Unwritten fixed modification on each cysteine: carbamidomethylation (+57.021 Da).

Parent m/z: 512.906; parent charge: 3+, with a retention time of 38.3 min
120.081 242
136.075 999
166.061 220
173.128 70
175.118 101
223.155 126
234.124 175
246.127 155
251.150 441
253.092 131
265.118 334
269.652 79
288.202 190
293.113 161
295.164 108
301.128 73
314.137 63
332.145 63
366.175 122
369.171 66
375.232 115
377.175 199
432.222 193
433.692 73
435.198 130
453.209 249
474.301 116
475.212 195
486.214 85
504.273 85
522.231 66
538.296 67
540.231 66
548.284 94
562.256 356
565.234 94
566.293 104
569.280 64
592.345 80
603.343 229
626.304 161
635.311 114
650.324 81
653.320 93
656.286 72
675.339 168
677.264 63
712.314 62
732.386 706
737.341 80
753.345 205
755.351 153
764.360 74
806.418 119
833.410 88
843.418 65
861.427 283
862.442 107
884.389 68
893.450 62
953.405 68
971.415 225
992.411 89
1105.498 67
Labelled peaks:
175.118  y1 +R
369.171  y6^2
884.389  y7 +F
453.209  b4
540.231  b5 +S
653.320  b6 +L
433.692  y7-H2O^2
435.198  b4-H2O
522.231  b5-H2O
635.311  b6-H2O
120.081  imm. F
Top hit: DSIHSLFDAQM[Oxidation]TR, probability 90%
Elemental formula: C64H101N19O23S | Monoisotopic mass: 1535.7038 Da | Intensity explained: 13% | Bond coverage: 5 of 12 | Measured neutral mass: 1535.696 Da
Likely interfering peptide: HEVLLISAEQDKR (3+), giving b3 366.175, b5 592.345, y5 675.339, y7 833.410

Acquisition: Species sampled: Homo sapiens. Sample details: material: frontal cortex; clinical group: Alzheimer's disease. Digested with trypsin. Instrument used: Orbitrap Eclipse. Fragmentation used: HCD.